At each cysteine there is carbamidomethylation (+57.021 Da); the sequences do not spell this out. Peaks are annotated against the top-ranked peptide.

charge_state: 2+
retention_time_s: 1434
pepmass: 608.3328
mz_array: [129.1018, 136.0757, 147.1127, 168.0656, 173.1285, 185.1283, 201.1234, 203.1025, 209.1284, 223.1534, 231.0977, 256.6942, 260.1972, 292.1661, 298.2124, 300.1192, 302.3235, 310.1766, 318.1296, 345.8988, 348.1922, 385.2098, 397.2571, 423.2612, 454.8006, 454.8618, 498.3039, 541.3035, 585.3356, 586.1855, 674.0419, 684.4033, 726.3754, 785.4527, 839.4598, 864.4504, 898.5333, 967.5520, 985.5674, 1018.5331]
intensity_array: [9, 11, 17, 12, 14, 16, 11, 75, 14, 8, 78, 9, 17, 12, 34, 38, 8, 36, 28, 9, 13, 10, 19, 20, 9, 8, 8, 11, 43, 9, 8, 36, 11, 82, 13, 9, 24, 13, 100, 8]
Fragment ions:
147.11: y1 +K
260.20: y2 +L
397.26: y3 +H
498.30: y4 +T
585.34: y5 +S
684.40: y6 +V
785.45: y7 +T
898.53: y8 +L
985.57: y9 +S
231.10: b2 +TE
318.13: b3 +S
129.10: y1-H2O
967.55: y9-H2O
300.12: b3-H2O
203.10: a2
173.13: internal-SL-CO
201.12: internal-SL
Assignment: TESLTVSTHLK
Estimated confidence: 99%
Modified residues: none | Chemical formula: C52H90N14O19 | Calculated mass: 1214.6507 Da | Precursor mass error: +0.3 ppm | Bond coverage: 9 of 10 | From protein: YD repeat protein (Fjoh_0606, A5FMC0) | Taxon: Flavobacterium johnsoniae | Precursor neutral mass: 1214.651 Da

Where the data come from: Sample source (organism): Flavobacterium johnsoniae UW101. The sample: strain: UW101; extract: SDS-PAGE gel bands, trypsin digest. The proteins underwent trypsin digestion. Note that the instrument was Orbitrap Fusion Lumos.